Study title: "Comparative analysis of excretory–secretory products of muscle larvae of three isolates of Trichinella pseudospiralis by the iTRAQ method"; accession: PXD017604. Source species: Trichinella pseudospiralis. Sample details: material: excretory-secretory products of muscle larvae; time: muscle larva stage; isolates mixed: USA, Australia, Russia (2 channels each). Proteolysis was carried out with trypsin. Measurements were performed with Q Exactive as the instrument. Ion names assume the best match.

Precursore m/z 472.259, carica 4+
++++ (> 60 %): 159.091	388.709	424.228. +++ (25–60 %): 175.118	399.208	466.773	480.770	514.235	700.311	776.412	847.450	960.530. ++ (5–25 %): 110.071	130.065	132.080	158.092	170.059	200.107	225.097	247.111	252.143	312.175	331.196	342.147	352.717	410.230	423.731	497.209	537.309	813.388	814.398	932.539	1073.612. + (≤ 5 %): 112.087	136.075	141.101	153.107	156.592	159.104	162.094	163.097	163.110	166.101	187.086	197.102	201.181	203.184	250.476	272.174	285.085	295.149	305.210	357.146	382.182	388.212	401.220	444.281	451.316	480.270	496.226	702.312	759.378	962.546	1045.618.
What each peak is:
110.071	immonium H
112.087	immonium R-NH3
156.592	y2++
158.092	y1-NH3
159.091	immonium W
175.118	y1
197.102	int. SH-CO
200.107	y3++
225.097	int. SH
295.149	y2-NH3
305.210	tag ion
312.175	y2
331.196	b3++
342.147	y5-NH3++
382.182	y3-NH3
388.709	b4++
399.208	y3
424.228	b5++
480.770	b6++
496.226	y4-H2O
497.209	y4-NH3
514.235	y4
537.309	b7++
700.311	y5
759.378	b4-NH3
776.412	b4
813.388	y6
847.450	b5
932.539	a6
960.530	b6
1045.618	a7
1073.612	b7
Peptide: (+304.21)-RAEDALLLWN(+0.98)SHR
Est. probability: 0.99
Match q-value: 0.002; Observed mass: 1885.007 Da; Order not shown by the fragments: R1-E3